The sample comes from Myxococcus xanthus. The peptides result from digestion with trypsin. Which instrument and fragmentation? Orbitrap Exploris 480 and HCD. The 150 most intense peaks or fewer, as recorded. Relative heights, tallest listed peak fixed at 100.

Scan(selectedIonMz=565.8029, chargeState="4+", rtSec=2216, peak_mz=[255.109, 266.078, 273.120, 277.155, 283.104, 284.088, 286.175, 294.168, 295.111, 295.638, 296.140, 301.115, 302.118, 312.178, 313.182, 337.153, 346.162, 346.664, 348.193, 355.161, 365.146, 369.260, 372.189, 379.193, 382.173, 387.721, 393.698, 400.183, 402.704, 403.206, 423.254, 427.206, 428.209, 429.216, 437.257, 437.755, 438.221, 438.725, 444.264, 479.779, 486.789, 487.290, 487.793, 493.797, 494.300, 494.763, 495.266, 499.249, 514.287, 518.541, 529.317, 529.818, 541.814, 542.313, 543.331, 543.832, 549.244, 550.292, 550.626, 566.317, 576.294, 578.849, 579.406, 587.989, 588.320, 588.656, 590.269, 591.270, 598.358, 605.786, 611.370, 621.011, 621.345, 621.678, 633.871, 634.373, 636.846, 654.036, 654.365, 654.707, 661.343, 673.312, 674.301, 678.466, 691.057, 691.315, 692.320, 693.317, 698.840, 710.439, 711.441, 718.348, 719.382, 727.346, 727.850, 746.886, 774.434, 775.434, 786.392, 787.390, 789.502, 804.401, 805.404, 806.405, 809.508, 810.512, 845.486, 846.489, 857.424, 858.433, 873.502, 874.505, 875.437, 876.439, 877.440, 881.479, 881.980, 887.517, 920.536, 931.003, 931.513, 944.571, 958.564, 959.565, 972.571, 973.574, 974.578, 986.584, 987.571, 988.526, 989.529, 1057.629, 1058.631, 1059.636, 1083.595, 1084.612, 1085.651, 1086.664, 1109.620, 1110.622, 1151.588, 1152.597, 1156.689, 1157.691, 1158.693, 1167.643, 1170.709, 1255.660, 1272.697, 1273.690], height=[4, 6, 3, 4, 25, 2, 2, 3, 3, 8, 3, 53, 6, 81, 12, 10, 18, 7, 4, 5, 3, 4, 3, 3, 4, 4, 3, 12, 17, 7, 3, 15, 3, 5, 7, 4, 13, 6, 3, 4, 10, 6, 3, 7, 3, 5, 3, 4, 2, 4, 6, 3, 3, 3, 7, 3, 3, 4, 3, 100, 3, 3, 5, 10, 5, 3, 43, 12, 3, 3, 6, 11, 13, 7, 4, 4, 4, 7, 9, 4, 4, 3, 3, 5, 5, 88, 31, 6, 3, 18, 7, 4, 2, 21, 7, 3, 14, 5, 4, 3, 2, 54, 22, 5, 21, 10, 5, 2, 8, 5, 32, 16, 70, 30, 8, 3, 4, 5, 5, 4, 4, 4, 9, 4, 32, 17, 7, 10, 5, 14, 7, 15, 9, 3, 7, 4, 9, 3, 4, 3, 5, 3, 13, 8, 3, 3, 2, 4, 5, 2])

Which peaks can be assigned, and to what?
312.178: y2; 427.206: y3; 590.269: y4; 295.638: y4^2; 691.315: y5; 346.162: y5^2; 804.401: y6; 402.704: y6^2; 875.437: y7; 438.221: y7^2; 988.526: y8; 494.763: y8^2; 1151.588: y9; 576.294: y9^2; 746.886: y12^2; 550.292: y13^3; 881.479: y14^2; 587.989: y14^3; 931.003: y15^2; 621.011: y15^3; 654.036: y16^3; 301.115: b3; 400.183: b4; 499.249: b5; 1109.620: b10; 636.846: b11^2; 294.168: y2-H2O; 673.312: y5-H2O; 337.153: y5-H2O^2; 786.392: y6-H2O; 393.698: y6-H2O^2; 857.424: y7-H2O; 429.216: y7-H2O^2; 283.104: b3-H2O; 284.088: b3-NH3; 382.173: b4-H2O; 1255.660: b11-NH3; 273.120: a3; 372.189: a4; 277.155: int YI; 286.175: int ALT; 295.111: int MY; 348.193: int YIA; 369.260: int VIR; 296.140: y4^2+i; 302.118: b3+i; 313.182: y2+i; 346.664: y5^2+i; 403.206: y6^2+i; 428.209: y3+i; 438.725: y7^2+i; 495.266: y8^2+i; 550.626: y13^3+i; 588.320: y14^3+i; 588.656: y14^3+2i; 591.270: y4+i; 621.345: y15^3+i; 621.678: y15^3+2i; 654.365: y16^3+i; 692.320: y5+i; 693.317: y5+2i; 787.390: y6-H2O+i; 805.404: y6+i; 806.405: y6+2i; 858.433: y7-H2O+i; 876.439: y7+i; 877.440: y7+2i; 881.980: y14^2+i; 989.529: y8+i; 1110.622: b10+i; 1152.597: y9+i

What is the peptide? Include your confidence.
1) DGQVVIRPIMYIALTYDHR 0.99

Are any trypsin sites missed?
The peptide contains none.

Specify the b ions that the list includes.
b3, b4, b5, b10 and b11.